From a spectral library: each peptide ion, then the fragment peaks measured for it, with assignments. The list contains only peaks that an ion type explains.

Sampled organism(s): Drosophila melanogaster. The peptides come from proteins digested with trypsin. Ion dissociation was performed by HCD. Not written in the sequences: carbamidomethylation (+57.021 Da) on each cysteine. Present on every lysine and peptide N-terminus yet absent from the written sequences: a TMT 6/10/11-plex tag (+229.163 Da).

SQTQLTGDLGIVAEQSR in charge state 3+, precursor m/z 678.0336
101.0714=14.69[imm(Q)]  112.0874=7.22[imm(R-NH3)]  143.1180=24.34[internal-LG-CO]  158.0925=22.06[y1-NH3]  159.0766=11.22[internal-TG]  171.1129=26.51[internal-LG]
175.1190=38.33[y1]  197.1284=12.61[internal-LT-H2O]  201.0872=12.04[internal-AE]  215.1391=10.24[internal-LT]  230.1703=40.65[whole tag]  240.0981=10.38[internal-EQ-H2O]
245.1244=14.99[y2-NH3]  258.1085=11.08[internal-EQ]  262.1509=14.01[y2]  270.1815=8.33[internal-GIV]  274.1037=25.02[internal-TGD]  286.1394=9.39[internal-GDL]
289.2074=11.88[a1]  317.2021=34.86[b1]  329.1452=12.34[internal-AEQ]  373.1830=10.32[y3-NH3]  387.1873=7.85[internal-LTGD]  390.2102=30.44[y3]
417.2652=14.00[a2]  445.2603=57.32[b2]  518.3145=21.09[a3]  519.2521=24.78[y4]  528.2980=31.88[b3-H2O]  546.3087=52.00[b3]
590.2892=52.88[y5]  646.3718=31.37[a4]  656.3557=8.22[b4-H2O]  671.3470=9.41[y6-H2O]  674.3673=100.00[b4]  689.3574=51.22[y6]
787.4517=42.02[b5]  802.4416=12.42[y7]  859.4641=46.09[y8]  888.4993=8.75[b6]  972.5495=9.86[y9]  1060.5498=46.78[b8]
Match confidence: firm, 99%

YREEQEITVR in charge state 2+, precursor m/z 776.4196
102.0554=10.47[imm(E)]  112.0874=11.22[imm(R-NH3)]  136.0758=13.38[imm(Y)]  158.0925=23.63[y1-NH3]  175.1191=100.00[y1]  230.1703=79.00[whole tag]
257.1610=10.54[y2-NH3]  274.1878=17.79[y2]  393.2337=18.84[b1]  488.3197=13.82[y4]  532.3085=14.72[b2-NH3]  532.7639=20.83[b6 2+]
549.3345=8.84[b2]  617.3618=9.48[y5]  661.3520=24.52[b3-NH3]  779.4250=15.82[a4]  790.3948=25.56[b4-NH3]  807.4202=18.64[b4]
874.4646=8.82[y7]  907.4841=9.26[a5]  918.4529=25.17[b5-NH3]  935.4799=9.52[b5]  1003.5038=12.02[y8]  1036.5260=41.43[a6]
1047.4934=27.56[b6-NH3]  1064.5201=18.30[b6]
Match confidence: firm, 99%

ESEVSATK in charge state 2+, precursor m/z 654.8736
102.0553=6.04[imm(E)]  230.1705=100.00[whole tag]  331.2183=19.68[a1]  359.2125=26.74[b1]  376.2762=17.40[y1]  418.2515=7.27[a2]
446.2453=17.22[b2]  477.3239=9.57[y2]  547.2933=23.64[a3]  575.2883=57.28[b3]  635.3934=16.66[y4]  646.3621=12.91[prec-NH3 2+]
674.3565=24.55[b4]  761.3898=17.51[b5]
Match confidence: firm, 99%

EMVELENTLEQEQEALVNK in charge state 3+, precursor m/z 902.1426
101.0716=8.61[imm(Q)]  102.0555=18.54[imm(E)]  230.1704=100.00[whole tag]  359.2130=29.64[b1]  376.2750=33.42[y1]  490.2537=41.75[b2]
490.3189=68.16[y2]  589.3218=37.08[b3]  589.3871=36.21[y3]  690.3691=11.15[a4]  718.3654=71.24[b4]  831.4499=31.32[b5]
960.4913=38.84[b6]  1074.5363=18.49[b7]  1157.5703=13.83[b8-H2O]
Match confidence: firm, 99%

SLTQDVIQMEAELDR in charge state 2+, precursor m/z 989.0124
101.0714=14.07[imm(Q)]  112.0872=8.47[imm(R-NH3)]  158.0925=26.39[y1-NH3]  175.1190=82.80[y1]  230.1702=100.00[whole tag]  273.1194=18.06[y2-NH3]
289.2071=27.39[a1]  317.2017=43.43[b1]  332.1273=12.59[internal-MEA]  341.2185=9.78[internal-VIQ]  343.1612=11.88[internal-QDV]  345.1403=14.68[internal-TQD]
402.2911=11.44[a2]  403.2296=20.08[y3]  430.2857=18.62[b2]  531.3355=13.94[b3]  603.3099=15.47[y5]  774.4201=66.21[b5]
873.4868=14.68[b6]
Match confidence: firm, 99%

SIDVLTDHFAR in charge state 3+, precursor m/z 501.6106
110.0715=26.34[imm(H)]  112.0872=3.02[imm(R-NH3)]  120.0811=6.21[imm(F)]  158.0928=5.14[y1-NH3]  175.1193=27.17[y1]  215.1394=2.08[internal-LT]
217.0825=1.87[internal-TD]  219.1132=1.84[internal-FA]  225.0987=1.90[internal-DH-CO]  229.1188=2.58[internal-ID]  230.1703=13.02[whole tag]  246.1565=6.57[y2]
253.0935=6.17[internal-DH]  257.1401=3.99[internal-HF-CO]  265.6457=8.89[y4 2+]  285.1352=6.16[internal-HF]  317.2029=8.51[b1]  336.1311=2.67[internal-TDH-H2O]
354.1414=6.26[internal-TDH]  373.6832=2.03[y6 2+]  376.1988=2.82[y3-NH3]  393.2253=14.64[y3]  402.2927=2.53[a2]  430.2873=10.58[b2]
513.2578=3.17[y4-NH3]  530.2845=29.69[y4]  545.3147=100.00[b3]  616.3884=6.66[a4]  644.3833=24.56[b4]  645.3113=9.04[y5]
728.3490=2.43[y6-H2O]  746.3594=15.77[y6]  757.4682=3.53[b5]  859.4435=4.21[y7]  973.5425=2.91[b7]
Match confidence: firm, 99%